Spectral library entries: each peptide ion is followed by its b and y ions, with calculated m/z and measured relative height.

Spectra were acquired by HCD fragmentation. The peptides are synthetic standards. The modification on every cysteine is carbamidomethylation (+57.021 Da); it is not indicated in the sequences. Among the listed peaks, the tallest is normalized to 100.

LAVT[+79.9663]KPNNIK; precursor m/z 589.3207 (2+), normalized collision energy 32
147.113   26.0 <y1>
185.128   55.0 <b2>
260.197   8.0 <y2>
284.197   8.0 <b3>
357.219   2.0 <y6++>
374.240   4.0 <y3>
459.726   6.0 <b8++>
465.211   2.0 <b4>
488.283   5.0 <y4>
497.260   3.0 <y8++>
516.268   2.0 <b9++>
532.779   25.0 <y9++>
585.336   100.0 <y5>
593.306   4.0 <b5>
713.430   31.0 <y6>
894.444   5.0 <y7>
918.444   10.0 <b8>
993.513   3.0 <y8>
1031.529   3.0 <b9>
1064.550   2.0 <y9>

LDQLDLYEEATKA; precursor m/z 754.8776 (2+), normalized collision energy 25
218.150   27.0 <y2>
229.118   26.0 <b2>
319.198   18.0 <y3>
357.177   100.0 <b3>
390.235   21.0 <y4>
470.261   26.0 <b4>
519.277   19.0 <y5>
585.288   28.0 <b5>
640.822   31.0 <y11++>
648.320   34.0 <y6>
698.372   18.0 <b6>
710.354   6.0 <b12++>
811.383   61.0 <y7>
861.435   8.0 <b7>
924.467   36.0 <y8>
990.478   5.0 <b8>
1039.494   95.0 <y9>
1119.520   5.0 <b9>
1152.578   46.0 <y10>
1190.558   5.0 <b10>
1280.637   10.0 <y11>
1291.605   5.0 <b11>
1395.664   9.0 <y12>

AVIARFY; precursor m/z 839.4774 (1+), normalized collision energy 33
171.113   36.0 <b2>
284.197   75.0 <b3>
329.150   33.0 <y2>
355.234   24.0 <b4>
485.251   14.0 <y3>
511.335   100.0 <b5>
556.288   14.0 <y4>
658.404   26.0 <b6>
669.372   5.0 <y5>
768.440   3.0 <y6>

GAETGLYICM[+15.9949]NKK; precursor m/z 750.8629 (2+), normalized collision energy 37
129.066   100.0 <b2>
147.113   24.7 <y1>
258.108   49.4 <b3>
275.208   17.3 <y2>
359.156   18.5 <b4>
389.251   38.3 <y3>
416.178   23.5 <b5>
486.736   16.1 <y7++>
529.262   22.2 <b6>
536.286   29.6 <y4>
571.788   8.6 <y9++>
622.312   7.4 <y10++>
696.317   81.5 <y5>
805.409   7.4 <b8>
809.401   67.9 <y6>
972.464   81.5 <y7>
1085.548   12.3 <y8>
1142.570   33.3 <y9>
1243.617   12.3 <y10>

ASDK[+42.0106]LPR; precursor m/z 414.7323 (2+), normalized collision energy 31
159.076   21.0 <b2>
175.119   29.0 <y1>
272.172   94.0 <y2>
274.103   1.0 <b3>
278.184   10.0 <y4++>
335.698   8.0 <y5++>
379.214   8.0 <y6++>
385.256   60.0 <y3>
444.209   4.0 <b4>
555.361   76.0 <y4>
670.388   100.0 <y5>
757.420   37.0 <y6>

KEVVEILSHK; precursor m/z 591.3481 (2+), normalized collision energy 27
147.113   58.9 <y1>
258.145   12.3 <b2>
284.172   16.4 <y2>
357.213   26.0 <b3>
371.204   23.3 <y3>
456.282   15.1 <b4>
484.288   19.2 <y4>
518.295   20.6 <b9++>
527.301   49.3 <y9++>
585.324   15.1 <b5>
597.372   19.2 <y5>
698.408   12.3 <b6>
726.414   50.7 <y6>
811.492   13.7 <b7>
825.483   53.4 <y7>
898.524   19.2 <b8>
924.551   86.3 <y8>
1035.583   24.7 <b9>
1053.594   100.0 <y9>

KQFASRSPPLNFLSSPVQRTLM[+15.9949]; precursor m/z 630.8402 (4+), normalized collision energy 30
166.053   100.0 <y1>
240.138   7.0 <b6+++>
279.137   25.3 <y2>
430.737   47.9 <y7++>
451.746   2.8 <b8++>
458.582   5.6 <b12+++>
474.253   15.5 <y8++>
496.277   2.8 <b13+++>
500.272   5.6 <b9++>
517.769   1.4 <y9++>
525.288   5.6 <b14+++>
536.286   7.0 <y4>
556.814   16.9 <b10++>
574.311   2.8 <y10++>
613.836   87.3 <b11++>
664.345   32.4 <y5>
687.370   93.0 <b12++>
743.912   14.1 <b13++>
748.075   4.2 <b20+++>
763.413   12.7 <y6>
787.428   9.9 <b14++>
830.944   11.3 <b15++>
860.466   38.0 <y7>
947.498   8.5 <y8>
1034.530   22.5 <y9>

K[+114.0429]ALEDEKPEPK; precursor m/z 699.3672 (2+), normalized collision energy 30
147.113   5.0 <y1>
244.166   100.0 <y2>
314.182   41.0 <b2>
427.266   38.0 <b3>
470.261   51.0 <y4>
542.780   7.0 <y9++>
556.309   8.0 <b4>
598.356   17.0 <y5>
626.314   7.0 <b10++>
727.398   29.0 <y6>
800.378   16.0 <b6>
842.425   29.0 <y7>
928.473   14.0 <b7>
971.468   46.0 <y8>
1084.552   84.0 <y9>
1154.569   38.0 <b9>
1155.589   59.0 <y10>

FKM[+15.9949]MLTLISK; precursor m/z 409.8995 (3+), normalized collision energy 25
147.113   20.0 <y1>
174.118   2.0 <y3++>
230.660   8.0 <y4++>
234.145   65.0 <y2>
276.171   9.0 <b2>
277.627   7.0 <b4++>
281.184   6.0 <y5++>
334.169   2.0 <b5++>
347.229   65.0 <y3>
384.693   8.0 <b6++>
423.206   8.0 <b3>
460.313   57.0 <y4>
540.811   14.0 <y9++>
554.247   36.0 <b4>
561.361   100.0 <y5>
667.331   10.0 <b5>
674.445   10.0 <y6>
768.378   12.0 <b6>
881.462   2.0 <b7>

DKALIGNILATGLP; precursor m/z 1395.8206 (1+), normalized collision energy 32
428.250   43.0 <b4>
541.334   69.0 <b5>
598.356   29.0 <b6>
712.399   78.0 <b7>
825.483   100.0 <b8>
938.567   79.0 <b9>
1009.604   57.0 <b10>
1110.652   35.0 <b11>
1167.673   41.0 <b12>
1280.757   64.0 <b13>

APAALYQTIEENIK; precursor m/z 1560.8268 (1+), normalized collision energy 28
240.134   29.0 <b3>
311.171   21.0 <b4>
424.255   50.0 <b5>
503.282   22.0 <y4>
587.319   43.0 <b6>
632.325   60.0 <y5>
715.377   86.0 <b7>
745.409   56.0 <y6>
816.425   78.0 <b8>
846.457   94.0 <y7>
929.509   82.0 <b9>
974.515   67.0 <y8>
1058.552   79.0 <b10>
1137.579   65.0 <y9>
1187.594   73.0 <b11>
1250.663   34.0 <y10>
1301.637   77.0 <b12>
1321.700   28.0 <y11>
1392.737   31.0 <y12>
1414.721   100.0 <b13>

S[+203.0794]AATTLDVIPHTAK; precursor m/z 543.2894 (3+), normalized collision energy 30
147.113   5.0 <y1>
218.150   6.0 <y2>
319.198   8.0 <y3>
456.257   7.0 <y4>
497.290   3.0 <y9++>
547.814   3.0 <y10++>
553.309   100.0 <y5>
598.338   6.0 <y11++>
633.856   5.0 <y12++>
666.393   22.0 <y6>
741.378   7.0 <b13++>
765.462   16.0 <y7>
880.489   47.0 <y8>
993.573   31.0 <y9>
1094.620   24.0 <y10>
1195.668   11.0 <y11>
1266.705   8.0 <y12>